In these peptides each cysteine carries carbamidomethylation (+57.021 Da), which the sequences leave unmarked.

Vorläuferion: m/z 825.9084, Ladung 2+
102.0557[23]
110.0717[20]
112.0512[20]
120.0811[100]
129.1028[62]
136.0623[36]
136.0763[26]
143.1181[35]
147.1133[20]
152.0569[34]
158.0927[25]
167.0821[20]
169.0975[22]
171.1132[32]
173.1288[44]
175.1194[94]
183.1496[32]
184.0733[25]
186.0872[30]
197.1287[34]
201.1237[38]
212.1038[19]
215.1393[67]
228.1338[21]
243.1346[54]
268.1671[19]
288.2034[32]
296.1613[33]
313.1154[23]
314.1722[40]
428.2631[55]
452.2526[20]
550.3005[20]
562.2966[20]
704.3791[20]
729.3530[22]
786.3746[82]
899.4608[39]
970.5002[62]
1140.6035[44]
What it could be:
* EIAVGIALGGEDAS(ph)LR, 0.99
Modifications: phosphorylation on S14 | Elemental formula: C67H116N19O27P | Precursor error: -0.2 ppm | Matched intensity: 53% | Bonds covered: 4 of 15 | Measured neutral mass: 1649.802 Da
Labelled peaks: 102.0557 is a1, 143.1181 is internal AV-CO, 158.0927 is y1-NH3, 171.1132 is internal AV, 175.1194 is y1, 215.1393 is a2, 228.1338 is internal AVG, 243.1346 is b2, 288.2034 is y2, 296.1613 is b3-H2O, 314.1722 is b3, 428.2631 is y4-H3PO4, 452.2526 is b5-H2O, 729.3530 is y7-H3PO4, 786.3746 is y8-H3PO4, 899.4608 is y9-H3PO4, 970.5002 is y10-H3PO4, 1140.6035 is y12-H3PO4

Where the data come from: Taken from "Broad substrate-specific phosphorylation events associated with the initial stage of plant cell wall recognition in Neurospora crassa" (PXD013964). Organism: Neurospora crassa. Sample conditions: strain: FGSC 2489; genotype: wild type; medium: Vogel's salts, pre-grown on 2% sucrose; treatment: cellobiose; dose: 0.5%; time: 2 minute; extract: IMAC phosphopeptide enrichment. These spectra were measured on Q Exactive.